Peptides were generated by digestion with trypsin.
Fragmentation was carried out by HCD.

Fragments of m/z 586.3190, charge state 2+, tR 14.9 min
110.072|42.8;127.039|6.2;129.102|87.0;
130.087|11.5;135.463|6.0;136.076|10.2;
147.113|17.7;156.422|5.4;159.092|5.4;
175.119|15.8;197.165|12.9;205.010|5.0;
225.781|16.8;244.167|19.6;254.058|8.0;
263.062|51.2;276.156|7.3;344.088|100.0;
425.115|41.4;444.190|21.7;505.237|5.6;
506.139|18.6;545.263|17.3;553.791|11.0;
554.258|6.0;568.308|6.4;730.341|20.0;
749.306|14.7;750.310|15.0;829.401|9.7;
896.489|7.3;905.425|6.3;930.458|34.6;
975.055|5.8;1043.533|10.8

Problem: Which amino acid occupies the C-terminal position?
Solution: The residue is lysine (K).

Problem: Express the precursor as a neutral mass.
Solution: The neutral mass is 1170.623 Da, from (m/z − 1.00728) × 2.

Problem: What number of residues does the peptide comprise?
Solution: 11 residues.

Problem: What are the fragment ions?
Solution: 129.102 (y1-H2O) | 930.458 (y9) | 730.341 (y7) | 147.113 (y1) | 545.263 (y5) | 130.087 (y1-NH3) | 1043.533 (y10) | 829.401 (y8) | 276.156 (y2) | 896.489 (b9)

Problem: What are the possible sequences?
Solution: KITVGQGPDEK
Est. probability: 0.99

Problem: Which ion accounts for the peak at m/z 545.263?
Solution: You are looking at y5 at m/z 545.263, which corresponds to the last 5 residues (GPDEK), charge 1+.